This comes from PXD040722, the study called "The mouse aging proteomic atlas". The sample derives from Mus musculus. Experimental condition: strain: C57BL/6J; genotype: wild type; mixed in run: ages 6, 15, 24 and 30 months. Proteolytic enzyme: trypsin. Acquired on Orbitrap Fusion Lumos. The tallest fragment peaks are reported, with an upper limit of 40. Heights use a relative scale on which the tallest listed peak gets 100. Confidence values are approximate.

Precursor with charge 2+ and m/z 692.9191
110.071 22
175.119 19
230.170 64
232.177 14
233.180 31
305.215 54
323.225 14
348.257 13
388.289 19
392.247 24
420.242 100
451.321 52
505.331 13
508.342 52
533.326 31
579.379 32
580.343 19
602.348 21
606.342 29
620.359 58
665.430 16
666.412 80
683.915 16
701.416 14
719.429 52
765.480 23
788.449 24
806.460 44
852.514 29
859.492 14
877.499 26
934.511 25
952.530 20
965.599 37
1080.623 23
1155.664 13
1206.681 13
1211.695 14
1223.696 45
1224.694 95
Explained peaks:
mz,ion
420.242,b1
666.412,y4
620.359,b3
305.215,whole tag
451.321,y1
508.342,y2
719.429,b4
806.460,b5
965.599,y7
579.379,y3
533.326,b2
852.514,y6
877.499,b6
934.511,b7
392.247,a1
788.449,b5-H2O
765.480,y5
602.348,b3-H2O
683.915,prec-H2O²⁺
701.416,b4-H2O
859.492,b6-H2O
505.331,a2
Candidates: {"[TMTpro]-DLSVSAGK[TMTpro]": "99%"}
Modifications: a TMTpro tag on the N-terminus and a TMTpro tag on K8 | Molecular formula: C48[13C]14H107N11[15N]4O19 | Monoisotopic mass: 1383.8219 Da | Mass error: +1.3 ppm | Intensity explained: 63% | Bond coverage: 7 of 7 | Protein's organism: Mus musculus | Precursor neutral mass: 1383.824 Da